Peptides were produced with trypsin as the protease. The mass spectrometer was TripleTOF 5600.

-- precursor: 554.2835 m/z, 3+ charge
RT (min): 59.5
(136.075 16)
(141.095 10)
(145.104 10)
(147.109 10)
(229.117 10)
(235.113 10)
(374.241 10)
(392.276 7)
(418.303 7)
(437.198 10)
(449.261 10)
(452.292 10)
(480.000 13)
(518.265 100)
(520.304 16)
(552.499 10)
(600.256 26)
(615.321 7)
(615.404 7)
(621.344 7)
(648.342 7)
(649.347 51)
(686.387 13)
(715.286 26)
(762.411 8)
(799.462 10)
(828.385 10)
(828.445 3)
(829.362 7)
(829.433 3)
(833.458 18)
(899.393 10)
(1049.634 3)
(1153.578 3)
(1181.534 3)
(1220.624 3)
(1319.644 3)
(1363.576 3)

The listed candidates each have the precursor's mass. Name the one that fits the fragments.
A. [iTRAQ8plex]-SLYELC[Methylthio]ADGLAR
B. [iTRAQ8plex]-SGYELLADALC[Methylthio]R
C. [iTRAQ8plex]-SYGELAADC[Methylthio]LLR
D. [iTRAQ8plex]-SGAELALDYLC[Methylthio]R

D, sequence [iTRAQ8plex]-SGAELALDYLC[Methylthio]R. Counting the matched b and y ions gives 0 for A, 2 for B, 0 for C and 9 for D.

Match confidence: very strong
Assigned peaks: 437.198 (y(3)), 600.256 (y(4)), 715.286 (y(5)), 828.385 (y(6)), 899.393 (y(7)), 449.261 (b(2)), 520.304 (b(3)), 649.347 (b(4)), 762.411 (b(5)), 833.458 (b(6)), 621.344 (a(4)), 136.075 (imm Y)